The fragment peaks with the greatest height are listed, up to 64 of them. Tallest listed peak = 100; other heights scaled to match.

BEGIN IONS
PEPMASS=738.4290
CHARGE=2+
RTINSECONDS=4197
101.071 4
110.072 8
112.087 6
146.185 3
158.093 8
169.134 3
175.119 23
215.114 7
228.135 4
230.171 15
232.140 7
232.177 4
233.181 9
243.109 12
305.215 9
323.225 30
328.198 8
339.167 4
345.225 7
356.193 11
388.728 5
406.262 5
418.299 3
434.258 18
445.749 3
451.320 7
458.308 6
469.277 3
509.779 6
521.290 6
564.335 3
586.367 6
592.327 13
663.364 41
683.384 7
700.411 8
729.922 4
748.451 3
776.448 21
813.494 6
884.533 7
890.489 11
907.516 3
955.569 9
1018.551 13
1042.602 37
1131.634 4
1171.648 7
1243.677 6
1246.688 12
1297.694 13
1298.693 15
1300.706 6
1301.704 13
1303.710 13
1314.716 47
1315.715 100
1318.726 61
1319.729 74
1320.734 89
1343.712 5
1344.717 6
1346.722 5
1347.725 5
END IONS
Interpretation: [TMTpro]-ESAAINQILGR
How sure: very strong, 99%
Other candidates: none close
PTMs: a TMTpro tag on the N-terminus; Chemical formula: C57[13C]7H111N17[15N]2O20; Intensity explained: 35%; Bonds covered: 10 of 10
Explained peaks:
101.071 → imm(Q)
112.087 → imm(R-NH3)
158.093 → y(1)-NH3
175.119 → y(1)
215.114 → y(2)-NH3
232.140 → y(2)
305.215 → cleaved tag
328.198 → y(3)-NH3
345.225 → y(3)
356.193 → int. INQ
406.262 → a(1)
434.258 → b(1)
458.308 → y(4)
469.277 → int. INQI
521.290 → b(2)
564.335 → a(3)
586.367 → y(5)
592.327 → b(3)
663.364 → b(4)
683.384 → y(6)-NH3
700.411 → y(6)
729.922 → precursor-NH3 2+
748.451 → a(5)
776.448 → b(5)
813.494 → y(7)
884.533 → y(8)
890.489 → b(6)
955.569 → y(9)
1018.551 → b(7)
1042.602 → y(10)
1131.634 → b(8)

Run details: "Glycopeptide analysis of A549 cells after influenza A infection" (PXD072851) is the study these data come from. The sample: organism: Homo sapiens; influenza A virus; strain: A549; material: cells; fraction: F13. The digest was prepared with trypsin. These are HCD spectra.